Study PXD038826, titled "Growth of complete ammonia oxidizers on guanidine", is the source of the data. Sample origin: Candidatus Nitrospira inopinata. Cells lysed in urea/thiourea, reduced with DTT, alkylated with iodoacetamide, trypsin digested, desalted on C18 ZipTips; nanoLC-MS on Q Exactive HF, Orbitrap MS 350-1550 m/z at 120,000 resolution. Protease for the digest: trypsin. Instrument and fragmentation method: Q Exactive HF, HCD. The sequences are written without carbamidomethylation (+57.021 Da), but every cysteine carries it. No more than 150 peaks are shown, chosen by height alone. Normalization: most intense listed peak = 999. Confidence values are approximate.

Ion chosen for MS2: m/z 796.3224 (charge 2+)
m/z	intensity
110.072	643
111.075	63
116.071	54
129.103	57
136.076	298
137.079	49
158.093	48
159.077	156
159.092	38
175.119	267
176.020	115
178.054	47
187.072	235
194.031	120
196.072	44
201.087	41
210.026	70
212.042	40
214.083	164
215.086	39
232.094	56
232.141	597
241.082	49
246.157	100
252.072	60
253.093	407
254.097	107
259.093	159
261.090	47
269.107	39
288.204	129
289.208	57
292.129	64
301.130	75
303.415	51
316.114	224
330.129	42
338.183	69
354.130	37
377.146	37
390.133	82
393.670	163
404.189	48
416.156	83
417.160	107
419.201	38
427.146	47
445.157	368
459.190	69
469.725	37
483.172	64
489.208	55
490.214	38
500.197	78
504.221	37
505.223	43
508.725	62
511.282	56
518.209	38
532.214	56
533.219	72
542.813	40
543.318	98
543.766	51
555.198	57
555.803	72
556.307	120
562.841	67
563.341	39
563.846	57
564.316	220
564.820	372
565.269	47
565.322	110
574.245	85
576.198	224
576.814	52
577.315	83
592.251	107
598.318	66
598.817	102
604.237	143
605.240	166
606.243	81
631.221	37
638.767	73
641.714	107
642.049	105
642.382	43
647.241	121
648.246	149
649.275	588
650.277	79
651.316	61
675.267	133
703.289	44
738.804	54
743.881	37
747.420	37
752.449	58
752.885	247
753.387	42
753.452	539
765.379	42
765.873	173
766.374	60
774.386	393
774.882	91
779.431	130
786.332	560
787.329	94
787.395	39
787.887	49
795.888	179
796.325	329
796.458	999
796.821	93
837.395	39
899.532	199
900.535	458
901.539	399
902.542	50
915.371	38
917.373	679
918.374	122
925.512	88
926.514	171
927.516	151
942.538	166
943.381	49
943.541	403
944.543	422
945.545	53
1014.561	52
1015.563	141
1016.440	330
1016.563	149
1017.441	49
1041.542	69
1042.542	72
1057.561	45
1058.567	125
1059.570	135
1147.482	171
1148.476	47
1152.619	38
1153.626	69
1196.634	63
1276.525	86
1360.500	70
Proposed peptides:
- DAEEMVMHGGMGDGR, 99%
Mods: none
Bonds covered: 12 of 14
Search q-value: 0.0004
From protein: Metal-binding protein SmbP (NITINOP_0725, A0A0S4KTK0)
Taxon: Candidatus Nitrospira
Observed mass: 1590.630 Da
Fragment assignments: 917.373 (y9), 110.072 (immonium H), 232.141 (y2), 649.275 (y7), 786.332 (y8), 445.157 (b4), 1016.440 (y10), 796.325 (p++), 175.119 (y1), 187.072 (b2), 576.198 (b5), 316.114 (b3), 1147.482 (y11), 393.670 (y8++), 159.077 (a2), 675.267 (b6), 918.374 (y9 isotope), 417.160 (a4), 592.251 (y6), 787.329 (y8 isotope), 796.821 (p++ isotope), 1276.525 (y12), 574.245 (y11++), 390.133 (EEM internal), 650.277 (y7 isotope), 638.767 (y12++), 1360.500 (b13), 459.190 (y9++), 111.075 (immonium H isotope), 508.725 (y10++), 738.804 (y14++), 1017.441 (y10 isotope), 158.093 (y1-NH3), 404.189 (y4), 1148.476 (y11 isotope), 427.146 (b4-H2O), 703.289 (y13++), 330.129 (AEE internal), 518.209 (y5-NH3)